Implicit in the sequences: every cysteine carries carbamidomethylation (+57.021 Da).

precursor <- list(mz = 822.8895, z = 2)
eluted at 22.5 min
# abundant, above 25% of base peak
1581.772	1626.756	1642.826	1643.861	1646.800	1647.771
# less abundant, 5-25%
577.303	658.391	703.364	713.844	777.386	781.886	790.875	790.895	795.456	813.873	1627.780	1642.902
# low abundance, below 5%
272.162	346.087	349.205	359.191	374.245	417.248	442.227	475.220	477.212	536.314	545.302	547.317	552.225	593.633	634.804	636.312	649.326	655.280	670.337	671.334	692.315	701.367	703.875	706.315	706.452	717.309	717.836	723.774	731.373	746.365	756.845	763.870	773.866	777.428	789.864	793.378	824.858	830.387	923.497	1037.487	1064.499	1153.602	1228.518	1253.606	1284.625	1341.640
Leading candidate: AM[+15.9949]SGETEQHLQLER (confidence 0.90)
Calculated mass: 1643.7573 Da; Share of listed intensity explained: 12%; Cleavages seen: 8 of 13; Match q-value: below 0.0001; Observed mass: 1643.764 Da
Peaks accounted for: 417.248 (y3), 545.302 (y4), 577.303 (y9^2), 658.391 (y5), 670.337 (y11^2), 713.844 (y12^2), 777.428 (y6-H2O), 795.456 (y6), 813.873 (prec-H2O^2), 923.497 (y7), 1153.602 (y9), 1228.518 (b11)

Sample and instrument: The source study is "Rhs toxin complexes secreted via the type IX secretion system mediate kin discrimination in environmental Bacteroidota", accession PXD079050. The sample analysed here came from Chryseobacterium nematophagum. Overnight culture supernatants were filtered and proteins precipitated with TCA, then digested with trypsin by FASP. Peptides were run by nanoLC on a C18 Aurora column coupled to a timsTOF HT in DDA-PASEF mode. Sample details: material: culture supernatant (secreted proteins); genotype: wild type; time: overnight culture; extract: TCA precipitation. Proteins were cut into peptides with trypsin. What were the spectra measured on? timsTOF HT.